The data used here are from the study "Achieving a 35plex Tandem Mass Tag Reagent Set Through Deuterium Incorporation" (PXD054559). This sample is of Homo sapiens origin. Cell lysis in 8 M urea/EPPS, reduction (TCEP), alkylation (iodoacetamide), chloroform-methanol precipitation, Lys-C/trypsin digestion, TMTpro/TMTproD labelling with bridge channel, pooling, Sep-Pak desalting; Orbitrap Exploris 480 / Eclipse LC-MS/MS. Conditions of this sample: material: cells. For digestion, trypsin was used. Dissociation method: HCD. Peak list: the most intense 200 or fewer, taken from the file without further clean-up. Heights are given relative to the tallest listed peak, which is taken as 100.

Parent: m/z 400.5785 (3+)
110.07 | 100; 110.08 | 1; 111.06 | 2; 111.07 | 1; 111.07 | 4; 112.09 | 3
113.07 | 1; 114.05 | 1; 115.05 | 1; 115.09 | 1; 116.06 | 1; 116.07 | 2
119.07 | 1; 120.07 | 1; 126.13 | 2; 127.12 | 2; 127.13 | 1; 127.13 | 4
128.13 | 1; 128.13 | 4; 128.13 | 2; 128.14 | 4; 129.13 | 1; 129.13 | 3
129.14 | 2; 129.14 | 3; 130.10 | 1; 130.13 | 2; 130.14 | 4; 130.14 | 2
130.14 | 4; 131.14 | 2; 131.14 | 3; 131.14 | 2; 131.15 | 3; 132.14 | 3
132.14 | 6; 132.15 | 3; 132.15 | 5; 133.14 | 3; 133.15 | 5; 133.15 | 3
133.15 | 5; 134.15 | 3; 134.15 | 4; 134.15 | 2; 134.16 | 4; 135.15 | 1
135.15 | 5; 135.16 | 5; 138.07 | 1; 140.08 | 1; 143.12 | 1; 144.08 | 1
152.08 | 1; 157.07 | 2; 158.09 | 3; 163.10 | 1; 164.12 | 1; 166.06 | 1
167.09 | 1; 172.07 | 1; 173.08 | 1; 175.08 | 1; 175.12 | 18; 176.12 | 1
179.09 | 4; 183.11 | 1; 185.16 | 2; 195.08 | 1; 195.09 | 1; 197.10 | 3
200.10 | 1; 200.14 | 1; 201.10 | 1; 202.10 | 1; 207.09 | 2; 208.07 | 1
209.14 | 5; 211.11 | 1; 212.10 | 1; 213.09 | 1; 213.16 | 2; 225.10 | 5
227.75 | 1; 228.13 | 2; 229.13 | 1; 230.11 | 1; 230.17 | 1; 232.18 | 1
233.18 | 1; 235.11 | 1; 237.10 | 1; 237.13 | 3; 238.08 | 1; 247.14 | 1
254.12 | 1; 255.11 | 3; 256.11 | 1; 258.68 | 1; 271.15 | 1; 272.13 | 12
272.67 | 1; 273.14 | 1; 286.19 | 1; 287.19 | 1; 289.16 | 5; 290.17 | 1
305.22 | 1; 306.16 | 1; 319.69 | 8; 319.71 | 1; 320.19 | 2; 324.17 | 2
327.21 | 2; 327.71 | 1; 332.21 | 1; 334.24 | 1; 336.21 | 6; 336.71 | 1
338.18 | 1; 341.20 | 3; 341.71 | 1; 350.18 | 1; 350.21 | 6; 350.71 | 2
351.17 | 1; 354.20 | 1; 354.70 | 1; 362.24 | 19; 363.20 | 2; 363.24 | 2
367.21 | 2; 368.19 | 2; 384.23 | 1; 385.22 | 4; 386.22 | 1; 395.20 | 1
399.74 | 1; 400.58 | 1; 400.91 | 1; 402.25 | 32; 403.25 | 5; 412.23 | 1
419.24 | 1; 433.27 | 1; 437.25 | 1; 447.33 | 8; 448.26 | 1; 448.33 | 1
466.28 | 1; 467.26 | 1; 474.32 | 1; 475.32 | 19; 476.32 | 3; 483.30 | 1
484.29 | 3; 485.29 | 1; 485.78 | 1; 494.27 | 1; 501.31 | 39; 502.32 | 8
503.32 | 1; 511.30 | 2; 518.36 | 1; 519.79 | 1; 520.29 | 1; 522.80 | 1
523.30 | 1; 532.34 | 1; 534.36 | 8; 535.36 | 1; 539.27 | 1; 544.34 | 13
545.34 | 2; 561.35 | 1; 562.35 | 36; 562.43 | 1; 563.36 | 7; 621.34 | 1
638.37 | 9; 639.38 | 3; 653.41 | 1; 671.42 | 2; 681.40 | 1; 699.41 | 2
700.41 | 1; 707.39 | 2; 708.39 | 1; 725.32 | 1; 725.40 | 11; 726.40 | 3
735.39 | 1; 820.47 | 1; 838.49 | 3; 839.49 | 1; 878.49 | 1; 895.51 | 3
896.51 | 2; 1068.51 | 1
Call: (+304.21)-GLSHVLNR (prob. 99%)
Calculated mass: 1198.7107 Da; Bonds covered: 7 of 7; Protein: MMS19 nucleotide excision repair protein homolog (MMS19, Q96T76); Position in protein: 894-901; Taxon: Homo sapiens
Peak labels: 175.12: y1, 289.16: y2, 402.25: y3, 501.31: y4, 638.37: y5, 319.69: y5++, 725.40: y6, 363.20: y6++, 838.49: y7, 362.24: b1, 475.32: b2, 562.35: b3, 699.41: b4, 350.21: b4++, 158.09: y1-NH3, 271.15: y2-H2O, 272.13: y2-NH3, 384.23: y3-H2O, 385.22: y3-NH3, 483.30: y4-H2O, 484.29: y4-NH3, 621.34: y5-NH3, 707.39: y6-H2O, 354.20: y6-H2O++, 820.47: y7-H2O, 544.34: b3-H2O, 681.40: b4-H2O, 341.20: b4-H2O++, 334.24: a1, 447.33: a2, 534.36: a3, 671.42: a4, 400.58: precursor+++, 185.16: int. VL-CO, 197.10: int. SH-CO, 200.14: int. LN-CO, 207.09: int. SH-H2O, 209.14: int. HV-CO, 213.16: int. VL, 225.10: int. SH, 228.13: int. LN, 237.13: int. HV, 306.16: int. SHV-H2O, 324.17: int. SHV, 338.18: int. LSH, 437.25: int. LSHV, 110.07: imm(H), 112.09: imm(R-NH3), 305.22: intact tag, 126.13: tag reporter, 127.12: tag reporter, 127.13: tag reporter, 127.13: tag reporter, 128.13: tag reporter, 128.13: tag reporter, 128.13: tag reporter, 128.14: tag reporter, 129.13: tag reporter, 129.13: tag reporter, 129.14: tag reporter, 129.14: tag reporter, 130.13: tag reporter, 130.14: tag reporter, 130.14: tag reporter, 130.14: tag reporter, 131.14: tag reporter, 131.14: tag reporter, 131.14: tag reporter, 131.15: tag reporter, 132.14: tag reporter, 132.14: tag reporter, 132.15: tag reporter, 132.15: tag reporter, 133.14: tag reporter, 133.15: tag reporter, 133.15: tag reporter, 133.15: tag reporter, 134.15: tag reporter, 134.15: tag reporter, 134.15: tag reporter, 134.16: tag reporter, 135.15: tag reporter, 135.15: tag reporter, 135.16: tag reporter, 176.12: y1 M+1, 273.14: y2-NH3 M+1, 290.17: y2 M+1, 320.19: y5++ M+1, 341.71: b4-H2O++ M+1, 350.71: b4++ M+1, 354.70: y6-H2O++ M+1, 363.24: b1 M+1, 386.22: y3-NH3 M+1, 400.91: precursor+++ M+1, 403.25: y3 M+1, 448.33: a2 M+1, 476.32: b2 M+1, 485.29: y4-NH3 M+1, 502.32: y4 M+1, 503.32: y4 M+2, 535.36: a3 M+1, 545.34: b3-H2O M+1, 563.36: b3 M+1, 639.38: y5 M+1, 700.41: b4 M+1, 726.40: y6 M+1, 839.49: y7 M+1